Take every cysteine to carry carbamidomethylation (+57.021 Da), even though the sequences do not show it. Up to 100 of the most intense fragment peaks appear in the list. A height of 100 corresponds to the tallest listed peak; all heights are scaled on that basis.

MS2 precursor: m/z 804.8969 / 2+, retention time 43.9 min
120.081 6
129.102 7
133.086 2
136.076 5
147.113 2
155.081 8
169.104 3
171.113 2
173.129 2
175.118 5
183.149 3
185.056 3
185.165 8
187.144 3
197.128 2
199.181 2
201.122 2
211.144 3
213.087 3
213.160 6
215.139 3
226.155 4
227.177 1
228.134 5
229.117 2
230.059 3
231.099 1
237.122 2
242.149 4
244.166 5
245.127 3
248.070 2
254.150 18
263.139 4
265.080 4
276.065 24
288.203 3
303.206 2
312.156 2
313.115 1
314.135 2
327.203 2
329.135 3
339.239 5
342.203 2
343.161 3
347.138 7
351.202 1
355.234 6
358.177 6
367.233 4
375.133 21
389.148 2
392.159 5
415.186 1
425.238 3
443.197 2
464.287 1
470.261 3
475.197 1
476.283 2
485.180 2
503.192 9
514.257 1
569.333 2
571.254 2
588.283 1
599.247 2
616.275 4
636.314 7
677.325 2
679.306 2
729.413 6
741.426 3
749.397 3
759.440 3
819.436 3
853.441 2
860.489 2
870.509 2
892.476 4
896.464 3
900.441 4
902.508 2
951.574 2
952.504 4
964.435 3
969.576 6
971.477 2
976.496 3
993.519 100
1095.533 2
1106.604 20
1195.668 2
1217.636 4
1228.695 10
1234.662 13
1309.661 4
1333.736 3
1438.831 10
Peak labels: y1 (175.118); y4 (476.283); y5 (636.314); y6 (749.397); y7 (896.464); y8 (993.519); y9 (1106.604); y10 (1234.662); y11 (1333.736); b2 (276.065); b3 (375.133); b4 (503.192); b5 (616.275); y8-17 (976.496); y10-17 (1217.636); b4-18 (485.180); b5-17 (599.247); a2 (248.070); a3 (347.138); a4 (475.197); a5 (588.283); SL-28 internal (173.129); LP-28 internal (183.149); LT-28 internal (187.144); LT-18 internal (197.128); SL internal (201.122); LP internal (211.144); LT internal (215.139); VQ internal (228.134); QL internal (242.149); PF internal (245.127); DVQ internal (343.161); F immonium (120.081)
Best hit: CDVQLPFICSLTR
Chance of being right: 0.99
PTMs: only the fixed ones; Theoretical neutral mass: 1607.7800 Da; Precursor error: -0.5 ppm; Explained intensity: 53%; Bonds covered: 9 of 12
Likely also present: LVETYPGVIPLPASIYKVPEPK [z=3] - y1 (147.113); b2 (213.160); y2 (244.166); b3 (342.203); y4 (470.261); y5 (569.333); y7 (860.489); y11 (1228.695); y13 (1438.831)

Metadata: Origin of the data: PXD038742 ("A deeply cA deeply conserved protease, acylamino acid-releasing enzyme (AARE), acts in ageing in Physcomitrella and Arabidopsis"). The digesting enzyme was trypsin. Which instrument? Q Exactive.